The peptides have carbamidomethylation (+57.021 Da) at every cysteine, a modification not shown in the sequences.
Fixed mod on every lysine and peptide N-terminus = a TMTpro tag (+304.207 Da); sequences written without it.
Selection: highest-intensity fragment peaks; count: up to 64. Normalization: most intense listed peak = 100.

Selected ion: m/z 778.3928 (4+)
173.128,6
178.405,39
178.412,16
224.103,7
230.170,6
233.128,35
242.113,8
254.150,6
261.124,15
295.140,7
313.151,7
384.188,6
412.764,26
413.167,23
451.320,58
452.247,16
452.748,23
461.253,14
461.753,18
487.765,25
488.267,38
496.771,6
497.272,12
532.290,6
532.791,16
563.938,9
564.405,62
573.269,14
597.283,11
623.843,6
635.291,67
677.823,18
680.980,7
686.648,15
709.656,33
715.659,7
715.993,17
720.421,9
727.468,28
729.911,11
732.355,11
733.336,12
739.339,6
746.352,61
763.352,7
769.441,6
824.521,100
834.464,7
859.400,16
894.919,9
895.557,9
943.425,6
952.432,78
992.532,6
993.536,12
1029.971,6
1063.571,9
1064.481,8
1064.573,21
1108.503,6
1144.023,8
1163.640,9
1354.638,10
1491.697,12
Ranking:
1) YCRPESQEHPEADPGSAAPYLK - very strong, 99%
Theoretical neutral mass: 3109.5424 Da
Precursor error: -0.1 ppm
Share of listed intensity explained: 62%
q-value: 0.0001
Source protein: Signal transducer and activator of transcription 3 (STAT3, P40763)
Protein's organism: Homo sapiens
Observed mass: 3109.542 Da
Order not shown by the fragments: Y1-E8, P10-E11, P14-G15
What each peak is: {"824.521": "y4", "952.432": "b13 2+", "635.291": "b13 3+", "564.405": "y2", "746.352": "b9 2+", "451.320": "y1", "233.128": "internal PY-CO", "727.468": "y3", "412.764": "y4 2+", "413.167": "internal PEAD", "677.823": "b8 2+", "715.993": "b16 3+ iso1", "859.400": "b11 2+", "686.648": "b15 3+", "261.124": "internal PY", "573.269": "b11 3+", "1491.697": "b9", "1354.638": "b8", "895.557": "y5", "894.919": "b12 2+", "1064.481": "b16-NH3 2+", "242.113": "internal PGS", "1144.023": "b18 2+", "224.103": "internal PGS-H2O", "715.659": "b16 3+", "313.151": "internal PGSA", "384.188": "internal PGSAA", "943.425": "b13-H2O 2+", "739.339": "b17 3+", "1108.503": "b17 2+"}

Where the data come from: The sample comes from Homo sapiens. Protease used: trypsin. MS/MS on Orbitrap Fusion Lumos, fragmentation by HCD.